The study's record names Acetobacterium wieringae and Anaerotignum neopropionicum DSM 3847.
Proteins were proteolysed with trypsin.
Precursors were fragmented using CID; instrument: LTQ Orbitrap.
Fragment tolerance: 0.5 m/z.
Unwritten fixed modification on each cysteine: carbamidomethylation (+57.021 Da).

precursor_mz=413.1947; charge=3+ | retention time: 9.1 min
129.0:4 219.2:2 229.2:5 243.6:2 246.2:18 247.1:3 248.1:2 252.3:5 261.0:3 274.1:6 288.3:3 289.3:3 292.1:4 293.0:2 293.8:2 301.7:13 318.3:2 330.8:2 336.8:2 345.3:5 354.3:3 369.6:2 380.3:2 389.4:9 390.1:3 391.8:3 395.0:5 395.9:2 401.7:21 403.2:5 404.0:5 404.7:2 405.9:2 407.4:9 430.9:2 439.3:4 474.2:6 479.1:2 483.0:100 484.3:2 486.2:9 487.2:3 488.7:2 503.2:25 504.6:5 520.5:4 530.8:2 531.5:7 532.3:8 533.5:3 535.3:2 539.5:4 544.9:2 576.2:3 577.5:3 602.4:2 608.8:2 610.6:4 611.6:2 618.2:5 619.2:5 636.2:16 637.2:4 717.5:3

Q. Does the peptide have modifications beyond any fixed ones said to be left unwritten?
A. No, none to report.

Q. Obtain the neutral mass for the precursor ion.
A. It comes to 1236.562 Da, via (m/z − 1.00728) × 3.

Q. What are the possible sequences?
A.
1) CISCDVNGGKK (prob. 99%)

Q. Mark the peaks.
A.
389.4	y4
503.2	y5
602.4	y6
301.7	y6 2+
717.5	y7
439.3	y8 2+
483.0	y9 2+
274.1	b2
636.2	b5
486.2	y5-NH3
246.2	a2
407.4	parent-H2O 3+
487.2	y5-NH3 M+1
637.2	b5 M+1

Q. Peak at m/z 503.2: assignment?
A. Ion y5 is the peak at m/z 503.2: the last 5 residues (NGGKK), charge 1+.

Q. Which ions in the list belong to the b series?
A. b2 and b5.

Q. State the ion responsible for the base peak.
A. m/z 483.0 = y9 2+; the last 9 residues (SCDVNGGKK), charge 2+.